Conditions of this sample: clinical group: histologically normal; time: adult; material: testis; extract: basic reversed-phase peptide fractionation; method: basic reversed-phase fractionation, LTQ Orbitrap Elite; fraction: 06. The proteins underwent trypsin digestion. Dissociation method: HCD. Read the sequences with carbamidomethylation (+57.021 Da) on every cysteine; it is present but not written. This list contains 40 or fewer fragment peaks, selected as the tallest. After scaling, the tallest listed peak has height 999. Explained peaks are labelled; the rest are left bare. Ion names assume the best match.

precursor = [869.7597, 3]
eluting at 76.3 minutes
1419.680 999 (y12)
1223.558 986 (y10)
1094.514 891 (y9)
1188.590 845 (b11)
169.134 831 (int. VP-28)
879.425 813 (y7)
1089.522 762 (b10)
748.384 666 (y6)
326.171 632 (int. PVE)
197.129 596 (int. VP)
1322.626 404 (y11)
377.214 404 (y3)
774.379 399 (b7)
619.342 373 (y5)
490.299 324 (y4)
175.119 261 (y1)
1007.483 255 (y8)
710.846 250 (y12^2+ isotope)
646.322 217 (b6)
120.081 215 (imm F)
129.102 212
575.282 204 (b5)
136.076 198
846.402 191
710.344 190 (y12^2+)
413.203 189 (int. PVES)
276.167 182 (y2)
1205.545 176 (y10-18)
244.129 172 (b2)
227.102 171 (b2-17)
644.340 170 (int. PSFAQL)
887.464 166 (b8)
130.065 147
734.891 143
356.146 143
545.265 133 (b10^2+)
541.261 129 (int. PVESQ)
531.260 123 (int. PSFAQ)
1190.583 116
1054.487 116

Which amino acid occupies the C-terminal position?
Arginine, written R.

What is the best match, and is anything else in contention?
KDPSFAQLSDVPVESQMEELTTR
Reliability: 99%

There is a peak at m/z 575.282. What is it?
The ion at m/z 575.282 is b5, corresponding to the first 5 residues (KDPSF), charge 1+.